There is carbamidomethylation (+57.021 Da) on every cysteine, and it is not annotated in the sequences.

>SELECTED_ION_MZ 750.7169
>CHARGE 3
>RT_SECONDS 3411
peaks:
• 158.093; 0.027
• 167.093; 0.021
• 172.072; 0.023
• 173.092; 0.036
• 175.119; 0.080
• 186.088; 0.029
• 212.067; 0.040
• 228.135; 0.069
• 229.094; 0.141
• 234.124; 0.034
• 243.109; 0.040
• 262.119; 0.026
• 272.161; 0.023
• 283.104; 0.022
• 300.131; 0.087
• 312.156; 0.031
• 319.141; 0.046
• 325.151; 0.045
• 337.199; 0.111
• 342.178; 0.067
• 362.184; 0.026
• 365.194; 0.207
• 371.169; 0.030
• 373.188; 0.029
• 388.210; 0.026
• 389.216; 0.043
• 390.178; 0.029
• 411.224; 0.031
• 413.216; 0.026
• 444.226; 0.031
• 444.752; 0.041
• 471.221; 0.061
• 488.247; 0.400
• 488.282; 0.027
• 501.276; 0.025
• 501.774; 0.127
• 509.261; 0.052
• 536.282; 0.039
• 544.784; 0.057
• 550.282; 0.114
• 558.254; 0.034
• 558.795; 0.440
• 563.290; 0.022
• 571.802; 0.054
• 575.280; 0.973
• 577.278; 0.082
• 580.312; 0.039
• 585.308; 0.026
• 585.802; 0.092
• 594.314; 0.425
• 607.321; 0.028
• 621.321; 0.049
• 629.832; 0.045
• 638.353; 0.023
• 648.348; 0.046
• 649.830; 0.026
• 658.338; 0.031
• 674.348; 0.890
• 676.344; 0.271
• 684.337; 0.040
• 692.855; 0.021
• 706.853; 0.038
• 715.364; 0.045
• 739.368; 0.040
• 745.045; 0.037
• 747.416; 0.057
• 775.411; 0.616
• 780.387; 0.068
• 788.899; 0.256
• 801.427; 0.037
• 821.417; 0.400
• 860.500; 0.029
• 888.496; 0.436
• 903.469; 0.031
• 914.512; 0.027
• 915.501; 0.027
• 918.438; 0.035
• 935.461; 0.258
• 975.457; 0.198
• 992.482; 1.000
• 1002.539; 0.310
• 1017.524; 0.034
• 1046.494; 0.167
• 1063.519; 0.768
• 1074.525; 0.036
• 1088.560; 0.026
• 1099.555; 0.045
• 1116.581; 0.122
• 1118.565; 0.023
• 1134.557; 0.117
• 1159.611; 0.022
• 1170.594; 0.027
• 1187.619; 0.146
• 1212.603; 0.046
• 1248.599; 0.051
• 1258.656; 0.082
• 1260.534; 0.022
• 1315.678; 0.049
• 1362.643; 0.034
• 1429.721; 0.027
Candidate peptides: {"VAGHPDVVINNAAGNFVSPSER": 0.99}
Molecular formula: C97H152N30O32
Theoretical neutral mass: 2249.1189 Da
Precursor mass error: +4.4 ppm
Explained intensity: 91%
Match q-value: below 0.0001
Peak labels:
- 158.093: y1-17
- 172.072: internal-GN
- 175.119: y1
- 186.088: internal-NA
- 228.135: b3
- 229.094: internal-NN
- 234.124: internal-NF-28
- 243.109: internal-AGN
- 262.119: internal-NF
- 300.131: internal-NNA
- 312.156: internal-PDV
- 319.141: internal-GNF
- 337.199: a4
- 342.178: internal-INN
- 365.194: b4
- 371.169: internal-NNAA
- 373.188: y3-18
- 388.210: b8^2+
- 390.178: internal-AGNF
- 411.224: internal-PDVV
- 413.216: internal-INNA
- 444.752: b9^2+
- 471.221: y4-17
- 488.247: y4
- 501.774: b10^2+
- 550.282: b11-17^2+
- 558.254: y5-17
- 558.795: b11^2+
- 575.280: y5
- 577.278: b6
- 585.308: b12-18^2+
- 585.802: b12-17^2+
- 594.314: b12^2+
- 621.321: b13-17^2+
- 629.832: b13^2+
- 638.353: internal-PDVVIN
- 648.348: a7
- 649.830: b14-17^2+
- 658.338: b14^2+
- 674.348: y6
- 676.344: b7
- 706.853: b15-17^2+
- 715.364: b15^2+
- 745.045: precursor-17^3+
- 747.416: a8
- 775.411: b8
- 780.387: b16-17^2+
- 788.899: b16^2+
- 821.417: y7
- 860.500: a9
- 888.496: b9
- 918.438: y8-17
- 935.461: y8
- 975.457: y9-17
- 992.482: y9
- 1002.539: b10
- 1046.494: y10-17
- 1063.519: y10
- 1099.555: b11-17
- 1116.581: b11
- 1134.557: y11
- 1170.594: b12-17
- 1187.619: b12
- 1248.599: y12
- 1258.656: b13
- 1315.678: b14
- 1362.643: y13
- 1429.721: b15

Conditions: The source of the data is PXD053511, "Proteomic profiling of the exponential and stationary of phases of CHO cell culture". Sample source (organism): Cricetulus griseus. Protease for the digest: trypsin. Fragmentation by HCD; spectra measured on Orbitrap Eclipse.